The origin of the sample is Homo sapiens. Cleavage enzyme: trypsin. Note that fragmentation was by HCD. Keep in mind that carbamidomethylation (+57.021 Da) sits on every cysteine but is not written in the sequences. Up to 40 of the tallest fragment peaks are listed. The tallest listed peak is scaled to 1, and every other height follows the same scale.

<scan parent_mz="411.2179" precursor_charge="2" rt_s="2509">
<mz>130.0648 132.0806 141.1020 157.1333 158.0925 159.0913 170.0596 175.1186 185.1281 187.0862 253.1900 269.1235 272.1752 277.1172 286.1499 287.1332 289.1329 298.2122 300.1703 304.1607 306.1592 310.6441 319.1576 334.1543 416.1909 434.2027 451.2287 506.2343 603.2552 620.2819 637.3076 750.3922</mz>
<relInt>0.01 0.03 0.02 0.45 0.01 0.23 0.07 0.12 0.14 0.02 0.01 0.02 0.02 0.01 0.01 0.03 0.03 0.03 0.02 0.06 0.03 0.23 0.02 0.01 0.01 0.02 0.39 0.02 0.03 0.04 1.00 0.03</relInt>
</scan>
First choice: ALWFER
Match probability: 0.99
Modifications: none
Error: -2.3 ppm
Explained intensity: 91%
Bonds covered: 5 of 5
From protein: Oxysterol-binding protein 1 (OSBP, P22059)
Position in protein: 769-774
Ion assignments:
175.1186: y1
304.1607: y2
451.2287: y3
637.3076: y4
319.1576: y4^2+
750.3922: y5
185.1281: b2
158.0925: y1-17
286.1499: y2-18
287.1332: y2-17
434.2027: y3-17
620.2819: y4-17
310.6441: y4-17^2+
157.1333: a2
272.1752: internal LW-28
277.1172: internal FE
300.1703: internal LW
306.1592: internal WF-28
334.1543: internal WF
159.0913: Imm-W